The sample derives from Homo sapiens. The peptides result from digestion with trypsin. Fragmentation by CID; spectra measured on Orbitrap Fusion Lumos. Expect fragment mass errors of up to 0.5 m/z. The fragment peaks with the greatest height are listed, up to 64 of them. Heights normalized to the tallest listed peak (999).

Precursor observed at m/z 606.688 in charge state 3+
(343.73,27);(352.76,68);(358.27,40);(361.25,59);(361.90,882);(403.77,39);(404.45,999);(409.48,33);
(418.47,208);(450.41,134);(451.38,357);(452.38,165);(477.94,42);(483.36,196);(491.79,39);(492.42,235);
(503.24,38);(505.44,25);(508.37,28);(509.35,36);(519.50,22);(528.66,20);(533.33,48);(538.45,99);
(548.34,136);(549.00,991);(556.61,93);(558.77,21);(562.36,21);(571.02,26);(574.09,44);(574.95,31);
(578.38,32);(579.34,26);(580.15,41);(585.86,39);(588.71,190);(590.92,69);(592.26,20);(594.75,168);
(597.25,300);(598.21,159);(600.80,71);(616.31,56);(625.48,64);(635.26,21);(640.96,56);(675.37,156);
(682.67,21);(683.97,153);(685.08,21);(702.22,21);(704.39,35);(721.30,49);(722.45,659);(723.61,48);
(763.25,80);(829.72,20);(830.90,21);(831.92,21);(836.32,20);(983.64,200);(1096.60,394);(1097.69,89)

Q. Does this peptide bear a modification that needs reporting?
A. Yes, it bears a TMTpro tag on the N-terminus and a TMTpro tag on K11.

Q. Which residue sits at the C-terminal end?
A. Lysine (K).

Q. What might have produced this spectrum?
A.
  [TMTpro]-LTDTTFLPSSK[TMTpro], probability 99%

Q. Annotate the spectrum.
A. 549.00 -> b7^2+, 361.90 -> y4^2+, 722.45 -> y4, 1096.60 -> b7, 451.38 -> y1, 597.25 -> b8^2+, 418.47 -> y5^2+ or b1, 983.64 -> b6, 675.37 -> b10-H2O^2+, 538.45 -> y2, 1097.69 -> b7 iso1, 625.48 -> y3, 640.96 -> b9^2+, 723.61 -> y4 iso1, 519.50 -> b2

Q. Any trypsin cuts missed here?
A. Count: 0.

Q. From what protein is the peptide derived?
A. WD repeat and coiled-coil-containing protein (WDCP, Q9H6R7), residues 408 to 418.

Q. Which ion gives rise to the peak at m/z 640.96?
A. m/z 640.96 is assigned as b9^2+, that is, the first 9 residues (LTDTTFLPS), charge 2+.